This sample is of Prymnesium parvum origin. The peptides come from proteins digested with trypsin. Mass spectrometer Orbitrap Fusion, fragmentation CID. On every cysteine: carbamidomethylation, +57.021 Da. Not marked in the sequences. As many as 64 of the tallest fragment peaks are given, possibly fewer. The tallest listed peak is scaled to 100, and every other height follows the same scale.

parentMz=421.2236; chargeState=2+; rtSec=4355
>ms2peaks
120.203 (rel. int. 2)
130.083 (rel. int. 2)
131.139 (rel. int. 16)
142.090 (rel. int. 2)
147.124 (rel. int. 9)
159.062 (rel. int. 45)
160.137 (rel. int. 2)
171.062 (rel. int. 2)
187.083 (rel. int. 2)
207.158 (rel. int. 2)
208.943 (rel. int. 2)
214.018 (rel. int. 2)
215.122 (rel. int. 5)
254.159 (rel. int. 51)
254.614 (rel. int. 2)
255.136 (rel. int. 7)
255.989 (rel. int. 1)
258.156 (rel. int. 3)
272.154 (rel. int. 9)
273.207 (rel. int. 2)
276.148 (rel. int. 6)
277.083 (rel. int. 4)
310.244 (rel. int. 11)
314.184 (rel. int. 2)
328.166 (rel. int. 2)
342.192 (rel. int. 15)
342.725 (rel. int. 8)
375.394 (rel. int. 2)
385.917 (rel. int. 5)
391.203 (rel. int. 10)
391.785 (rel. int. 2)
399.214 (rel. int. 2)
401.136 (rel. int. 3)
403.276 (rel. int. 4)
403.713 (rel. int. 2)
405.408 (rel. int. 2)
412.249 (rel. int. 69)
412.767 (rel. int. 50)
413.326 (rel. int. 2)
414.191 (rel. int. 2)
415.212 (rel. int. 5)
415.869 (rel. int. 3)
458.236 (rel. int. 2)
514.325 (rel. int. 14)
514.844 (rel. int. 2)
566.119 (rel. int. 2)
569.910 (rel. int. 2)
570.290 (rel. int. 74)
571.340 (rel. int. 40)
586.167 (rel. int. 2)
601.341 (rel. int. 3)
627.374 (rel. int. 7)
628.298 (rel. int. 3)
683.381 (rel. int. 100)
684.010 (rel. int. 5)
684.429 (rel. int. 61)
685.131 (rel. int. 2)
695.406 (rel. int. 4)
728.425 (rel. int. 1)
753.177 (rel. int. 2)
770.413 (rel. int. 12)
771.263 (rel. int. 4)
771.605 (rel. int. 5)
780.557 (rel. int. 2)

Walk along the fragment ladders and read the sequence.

The precursor is at m/z 421.2236, its charge is 2+, and its neutral mass is 840.433 Da.

y ions, from the C-terminus, starting at water plus a proton (19.018):
y2 276.148: +257.130 = perhaps A + W, or E + K, or R + T (order unknown)
y4 570.290: +294.142 = possibly F + F
y5 683.381: +113.091 = L/I
y6 770.413: +87.032 = S
Intact peptide (MH+) less the final y ion: 71.03 = A

Putting the steps together: ASL[gap 294.142][gap 257.130]. This is not a full sequence. Each L may be isoleucine.

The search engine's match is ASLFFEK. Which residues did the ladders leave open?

The gap of 294.142 is FF, calculated 294.137.
The gap of 257.130 is EK, calculated 257.138.
The peptide's calculated mass is 840.438 Da.

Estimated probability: 98%
Annotated peaks:
276.148,y2
570.290,y4
683.381,y5
342.192,y5++
770.413,y6
272.154,b3
130.083,y1-NH3
254.159,b3-H2O